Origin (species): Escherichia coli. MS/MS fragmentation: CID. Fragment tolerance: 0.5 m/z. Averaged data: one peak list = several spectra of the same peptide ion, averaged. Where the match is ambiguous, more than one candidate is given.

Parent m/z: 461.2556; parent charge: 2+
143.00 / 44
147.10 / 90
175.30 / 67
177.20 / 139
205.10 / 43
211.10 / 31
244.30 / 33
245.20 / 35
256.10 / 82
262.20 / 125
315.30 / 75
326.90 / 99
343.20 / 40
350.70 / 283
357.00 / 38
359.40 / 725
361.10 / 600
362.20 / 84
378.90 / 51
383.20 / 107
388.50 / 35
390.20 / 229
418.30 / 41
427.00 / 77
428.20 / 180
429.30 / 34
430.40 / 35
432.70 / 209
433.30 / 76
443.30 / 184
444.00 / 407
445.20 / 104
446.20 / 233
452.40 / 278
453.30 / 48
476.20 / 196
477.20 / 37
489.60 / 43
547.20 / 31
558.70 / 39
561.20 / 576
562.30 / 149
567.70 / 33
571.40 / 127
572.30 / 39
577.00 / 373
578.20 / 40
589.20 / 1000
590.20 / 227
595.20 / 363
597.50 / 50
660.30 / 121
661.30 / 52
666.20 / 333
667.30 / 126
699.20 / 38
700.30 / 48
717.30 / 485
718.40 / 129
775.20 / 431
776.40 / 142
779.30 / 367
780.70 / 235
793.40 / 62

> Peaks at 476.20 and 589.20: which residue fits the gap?
A gap of 113.00 fits leucine or isoleucine (L/I), residue mass 113.08.

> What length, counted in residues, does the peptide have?
8 residues long.

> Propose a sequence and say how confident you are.
GFKLDVDK (confidence 0.99)

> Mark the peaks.
y1 at 147.10 | y3 at 361.10 | y4 at 476.20 | y5 at 589.20 | y6 at 717.30 | y6(2+) at 359.40 | y7(2+) at 432.70 | b2 at 205.10 | b4 at 446.20 | b5 at 561.20 | b6 at 660.30 | b7 at 775.20 | y3-H2O at 343.20 | y6-NH3 at 700.30 | b4-H2O at 428.20 | precursor-H2O(2+) at 452.40 | y3 13C at 362.20 | y4 13C at 477.20 | b5 13C at 562.30 | y5 13C at 590.20 | b6 13C at 661.30 | y6 13C at 718.40